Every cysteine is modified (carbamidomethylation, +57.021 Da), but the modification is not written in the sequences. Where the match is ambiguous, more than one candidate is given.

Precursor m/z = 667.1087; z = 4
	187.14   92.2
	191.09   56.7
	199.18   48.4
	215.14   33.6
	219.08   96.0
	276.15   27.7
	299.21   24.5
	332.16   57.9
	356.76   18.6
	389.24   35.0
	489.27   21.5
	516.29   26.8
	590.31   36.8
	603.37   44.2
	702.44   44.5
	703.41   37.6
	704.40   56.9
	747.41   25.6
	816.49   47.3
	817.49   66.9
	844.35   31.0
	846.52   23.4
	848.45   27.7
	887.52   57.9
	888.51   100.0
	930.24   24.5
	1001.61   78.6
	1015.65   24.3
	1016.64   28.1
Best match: NDNKNEELENISHLVTIVTILEK
P(correct): 0.90
Competing matches: nothing close
PTMs: none | Chemical formula: C115H193N31O41 | Calculated mass: 2664.3970 Da | Intensity explained: 16% | Measured neutral mass: 2664.406 Da | Order taken from the database: N1-E7, L8-L14, V15-I17, T19-I20, E22-K23
Peaks accounted for: y2 at 276.15 | y3 at 389.24 | y5 at 603.37 | y6 at 702.44 | b7 at 844.35 | y9 at 1015.65
Looks chimeric with: SMLLAILTAAAEK, charge 2, m/z 666.39; its peaks: b2 at 219.08 | b3 at 332.16 | y5 at 489.27 | b5 at 516.29 | y9 at 887.52

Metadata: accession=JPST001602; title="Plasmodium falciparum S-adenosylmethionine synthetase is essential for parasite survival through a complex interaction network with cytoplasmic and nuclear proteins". Sample conditions: organism: Plasmodium falciparum; strain: NF54; extract: streptavidin pull-down of biotinylated proteins; method: nanoLC-MS/MS Orbitrap Exploris 480 DDA positive mode. Digestion enzyme: trypsin. Fragmentation was carried out by HCD.